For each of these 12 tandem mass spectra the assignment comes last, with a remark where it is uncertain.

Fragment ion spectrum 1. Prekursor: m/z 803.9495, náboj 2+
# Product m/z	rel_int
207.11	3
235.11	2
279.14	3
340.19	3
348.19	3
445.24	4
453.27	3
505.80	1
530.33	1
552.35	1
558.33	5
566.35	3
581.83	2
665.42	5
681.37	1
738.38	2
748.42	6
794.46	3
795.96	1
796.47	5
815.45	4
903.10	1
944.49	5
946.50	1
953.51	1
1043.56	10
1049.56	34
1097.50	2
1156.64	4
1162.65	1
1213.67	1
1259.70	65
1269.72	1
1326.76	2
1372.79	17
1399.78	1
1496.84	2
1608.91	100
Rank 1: SFLPLPTIK(hib)DAYR [strong]
Matched peaks: 207.11 = a2 | 235.11 = b2 | 348.19 = b3 | 445.24 = b4 | 530.33 = a5 | 558.33 = b5 | 581.83 = y9(2+) | 738.38 = y5 | 1049.56 = y8 | 1162.65 = y9 | 1259.70 = y10 | 1372.79 = y11

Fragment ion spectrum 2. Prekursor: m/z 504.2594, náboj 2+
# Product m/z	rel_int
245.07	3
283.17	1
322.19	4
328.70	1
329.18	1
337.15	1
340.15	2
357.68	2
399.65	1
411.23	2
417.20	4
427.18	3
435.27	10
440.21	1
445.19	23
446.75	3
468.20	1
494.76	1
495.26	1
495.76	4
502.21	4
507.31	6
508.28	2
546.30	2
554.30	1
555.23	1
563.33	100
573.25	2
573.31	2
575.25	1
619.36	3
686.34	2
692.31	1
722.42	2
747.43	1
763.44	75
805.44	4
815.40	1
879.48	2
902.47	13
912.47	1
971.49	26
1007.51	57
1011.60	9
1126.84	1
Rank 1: DEK(lac)GALFR [moderate]
Matched peaks: 245.07 = b2 | 322.19 = y2 | 417.20 = a3 | 427.18 = b3-18 | 435.27 = y3 | 445.19 = b3 | 446.75 = y7(2+) | 495.26 = prec-18(2+) | 502.21 = b4 | 546.30 = y5-17 | 563.33 = y5 | 573.25 = b5 | 686.34 = b6 | 763.44 = y6 | 1007.51 = prec

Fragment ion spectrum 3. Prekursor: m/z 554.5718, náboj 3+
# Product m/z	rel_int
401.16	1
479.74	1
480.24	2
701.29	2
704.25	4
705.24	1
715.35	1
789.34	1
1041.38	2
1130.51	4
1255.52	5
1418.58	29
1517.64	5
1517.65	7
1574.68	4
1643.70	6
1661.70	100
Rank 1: SGVYK(hib)HEAGDMMGGH [strong]
Matched peaks: 401.16 = y4 | 479.74 = b8(2+) | 701.29 = y12-17(2+) | 704.25 = y7 | 1041.38 = y10 | 1130.51 = b10 | 1255.52 = y11 | 1418.58 = y12 | 1517.65 = y13 | 1574.68 = y14 | 1661.70 = prec

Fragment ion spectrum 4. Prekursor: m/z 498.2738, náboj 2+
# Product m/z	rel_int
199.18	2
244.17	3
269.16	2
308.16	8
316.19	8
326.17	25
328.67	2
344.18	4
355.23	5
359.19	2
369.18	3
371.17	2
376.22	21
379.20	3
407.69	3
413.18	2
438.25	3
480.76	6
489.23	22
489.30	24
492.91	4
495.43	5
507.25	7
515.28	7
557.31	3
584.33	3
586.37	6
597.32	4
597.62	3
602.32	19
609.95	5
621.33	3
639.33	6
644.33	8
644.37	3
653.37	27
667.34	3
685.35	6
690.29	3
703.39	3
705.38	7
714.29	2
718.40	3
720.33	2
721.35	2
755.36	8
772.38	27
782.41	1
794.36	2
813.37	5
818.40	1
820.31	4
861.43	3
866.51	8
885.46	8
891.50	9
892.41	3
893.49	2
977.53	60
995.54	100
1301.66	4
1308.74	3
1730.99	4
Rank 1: EK(hib)YLTQK [strong]
Matched peaks: 316.19 = a2 | 326.17 = b2-18 | 344.18 = b2 | 359.19 = y3-17 | 376.22 = y3 | 489.23 = b3-18 | 489.30 = y4 | 507.25 = b3 | 602.32 = b4-18 | 866.51 = y6 | 995.54 = prec

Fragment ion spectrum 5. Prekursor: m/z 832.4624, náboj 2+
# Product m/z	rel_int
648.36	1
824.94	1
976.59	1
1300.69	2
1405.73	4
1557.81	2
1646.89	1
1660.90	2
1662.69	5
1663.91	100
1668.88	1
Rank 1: HLIHFLKEIGDQK(hib) [very weak]; else HLIHFLK(hib)EIGDQK [very weak]
Matched peaks, taking the likeliest candidate: 648.36 = b5 | 1300.69 = y10 | 1663.91 = prec

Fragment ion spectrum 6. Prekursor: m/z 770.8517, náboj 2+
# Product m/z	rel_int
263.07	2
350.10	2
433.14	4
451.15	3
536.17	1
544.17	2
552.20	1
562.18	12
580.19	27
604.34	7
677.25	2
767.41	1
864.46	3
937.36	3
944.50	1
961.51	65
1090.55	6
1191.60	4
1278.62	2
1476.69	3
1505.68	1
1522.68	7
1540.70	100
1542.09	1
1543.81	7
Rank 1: M(ox)DSTEPPYSQK(hib)R [strong]
Matched peaks: 263.07 = b2 | 350.10 = b3 | 433.14 = b4-18 | 451.15 = b4 | 552.20 = a5 | 562.18 = b5-18 | 580.19 = b5 | 604.34 = y4 | 677.25 = b6 | 767.41 = y5 | 864.46 = y6 | 937.36 = b8 | 944.50 = y7-17 | 961.51 = y7 | 1090.55 = y8 | 1191.60 = y9 | 1278.62 = y10 | 1540.70 = prec

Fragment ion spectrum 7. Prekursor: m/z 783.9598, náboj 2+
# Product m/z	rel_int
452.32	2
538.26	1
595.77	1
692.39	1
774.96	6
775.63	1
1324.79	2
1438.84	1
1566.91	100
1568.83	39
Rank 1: not identified

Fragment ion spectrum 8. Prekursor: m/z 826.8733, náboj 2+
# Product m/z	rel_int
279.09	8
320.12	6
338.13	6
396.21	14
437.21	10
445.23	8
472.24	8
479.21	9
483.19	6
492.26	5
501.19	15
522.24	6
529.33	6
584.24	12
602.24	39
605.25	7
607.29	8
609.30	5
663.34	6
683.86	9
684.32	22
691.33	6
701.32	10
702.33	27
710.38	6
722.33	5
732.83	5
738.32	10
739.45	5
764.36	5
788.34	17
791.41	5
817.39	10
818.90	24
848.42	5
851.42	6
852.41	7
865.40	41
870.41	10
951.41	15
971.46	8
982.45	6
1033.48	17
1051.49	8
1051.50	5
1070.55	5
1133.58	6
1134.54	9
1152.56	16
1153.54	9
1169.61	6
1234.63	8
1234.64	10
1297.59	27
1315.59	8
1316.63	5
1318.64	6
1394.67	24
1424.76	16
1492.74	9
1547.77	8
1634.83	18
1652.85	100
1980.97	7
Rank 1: TEK(hib)AGEYSVTYDGF [strong]
Matched peaks: 320.12 = y3-18 | 338.13 = y3 | 445.23 = b3 | 472.24 = internal-EK(hib)AG | 479.21 = internal-EYSV | 483.19 = y4-18 | 501.19 = y4 | 584.24 = y5-18 | 602.24 = y5 | 684.32 = b6-18 | 701.32 = y6 | 702.33 = b6 | 788.34 = y7 | 865.40 = b7 | 951.41 = y8 | 1033.48 = b9-18 | 1051.49 = b9 | 1134.54 = b10-18 | 1152.56 = b10 | 1297.59 = b11-18 | 1315.59 = b11

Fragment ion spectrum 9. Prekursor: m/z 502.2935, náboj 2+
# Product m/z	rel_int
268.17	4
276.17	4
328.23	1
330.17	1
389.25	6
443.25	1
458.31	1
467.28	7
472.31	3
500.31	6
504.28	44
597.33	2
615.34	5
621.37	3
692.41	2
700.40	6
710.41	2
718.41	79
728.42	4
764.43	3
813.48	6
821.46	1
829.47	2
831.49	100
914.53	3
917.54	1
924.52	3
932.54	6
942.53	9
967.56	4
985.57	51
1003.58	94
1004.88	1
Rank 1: ATLK(hib)DITR [strong]
Matched peaks: 268.17 = b3-18 | 276.17 = y2 | 328.23 = internal-LK(hib) | 330.17 = internal-K(hib)D | 389.25 = y3 | 443.25 = internal-LK(hib)D | 472.31 = a4 | 500.31 = b4 | 504.28 = y4 | 597.33 = b5-18 | 615.34 = b5 | 700.40 = y5-18 | 710.41 = b6-18 | 718.41 = y5 | 728.42 = b6 | 813.48 = y6-18 | 829.47 = b7 | 831.49 = y6 | 914.53 = y7-18 | 932.54 = y7 | 1003.58 = prec

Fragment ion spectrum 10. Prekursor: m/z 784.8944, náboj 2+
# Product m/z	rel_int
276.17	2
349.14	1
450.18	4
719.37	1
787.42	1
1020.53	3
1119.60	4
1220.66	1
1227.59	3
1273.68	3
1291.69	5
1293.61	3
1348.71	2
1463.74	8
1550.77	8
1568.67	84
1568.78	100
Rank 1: FKPSASTSK(hib)VTAGDS [strong]
Matched peaks: 276.17 = b2 | 349.14 = y4 | 450.18 = y5 | 719.37 = b7 | 1020.53 = b9 | 1119.60 = b10 | 1220.66 = b11 | 1273.68 = b12-18 | 1291.69 = b12 | 1293.61 = y13 | 1348.71 = b13 | 1463.74 = b14 | 1568.78 = prec

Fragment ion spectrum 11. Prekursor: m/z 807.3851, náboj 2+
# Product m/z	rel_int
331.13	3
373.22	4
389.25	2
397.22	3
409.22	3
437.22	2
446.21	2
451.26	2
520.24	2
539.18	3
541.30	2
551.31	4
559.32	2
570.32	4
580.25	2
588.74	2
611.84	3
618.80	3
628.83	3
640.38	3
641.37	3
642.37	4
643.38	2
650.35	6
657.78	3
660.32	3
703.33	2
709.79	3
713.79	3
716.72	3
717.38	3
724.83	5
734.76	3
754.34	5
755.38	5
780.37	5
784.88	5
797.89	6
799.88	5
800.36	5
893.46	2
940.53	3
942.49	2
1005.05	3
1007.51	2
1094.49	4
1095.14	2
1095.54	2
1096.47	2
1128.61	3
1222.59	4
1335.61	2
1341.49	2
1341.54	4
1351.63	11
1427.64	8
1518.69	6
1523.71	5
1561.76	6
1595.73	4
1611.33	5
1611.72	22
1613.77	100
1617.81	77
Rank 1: YVEQSNLMMEK(hib)R [weak]
Matched peaks: 389.25 = y2 | 520.24 = b4 | 780.37 = y5 | 893.46 = y6 | 1096.47 = b9 | 1222.59 = y9 | 1351.63 = y10 | 1613.77 = prec

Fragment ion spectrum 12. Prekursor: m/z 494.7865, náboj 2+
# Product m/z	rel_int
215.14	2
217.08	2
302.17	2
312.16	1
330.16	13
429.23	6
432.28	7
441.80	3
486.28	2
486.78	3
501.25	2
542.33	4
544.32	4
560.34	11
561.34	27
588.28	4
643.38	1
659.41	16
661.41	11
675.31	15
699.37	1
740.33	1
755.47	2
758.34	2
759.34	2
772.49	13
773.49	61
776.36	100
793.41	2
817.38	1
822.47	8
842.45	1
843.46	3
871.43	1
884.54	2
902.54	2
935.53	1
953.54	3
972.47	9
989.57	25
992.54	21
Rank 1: SELVQK(hib)AK [moderate]; else SELVQKAK(hib) [very weak]
Matched peaks, taking the likeliest candidate: 217.08 = b2 | 302.17 = a3 | 312.16 = b3-18 | 330.16 = b3 | 429.23 = b4 | 432.28 = y3 | 486.28 = prec-17(2+) | 560.34 = y4 | 659.41 = y5 | 755.47 = y6-17 | 772.49 = y6

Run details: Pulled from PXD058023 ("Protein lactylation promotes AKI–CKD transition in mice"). The sample was sourced from Mus musculus. Protease for the digest: trypsin. Instrument of acquisition: timsTOF Pro. Multiply charged fragments may be listed at their singly charged m/z, since the data were charge-deconvoluted.